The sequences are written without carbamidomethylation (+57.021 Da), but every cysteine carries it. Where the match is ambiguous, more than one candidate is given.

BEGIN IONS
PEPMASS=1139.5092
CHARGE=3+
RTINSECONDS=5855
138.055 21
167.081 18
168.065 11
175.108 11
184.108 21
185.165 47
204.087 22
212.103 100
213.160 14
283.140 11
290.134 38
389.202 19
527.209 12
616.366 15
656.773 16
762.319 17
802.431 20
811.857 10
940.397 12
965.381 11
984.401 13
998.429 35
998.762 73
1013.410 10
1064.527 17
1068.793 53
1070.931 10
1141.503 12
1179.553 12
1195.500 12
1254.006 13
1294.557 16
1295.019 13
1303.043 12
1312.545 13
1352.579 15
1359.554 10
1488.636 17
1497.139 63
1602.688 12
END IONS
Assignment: not identified
Precursor neutral mass: 3415.506 Da

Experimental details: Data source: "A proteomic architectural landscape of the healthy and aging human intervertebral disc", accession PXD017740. The sample was obtained from Homo sapiens. Sample details: material: intervertebral disc; extract: 4M guanidine hydrochloride extract, tryptic peptides; fraction: high pH reversed-phase fraction 2. Proteins were digested with trypsin. Acquisition: HCD on Orbitrap Fusion Lumos.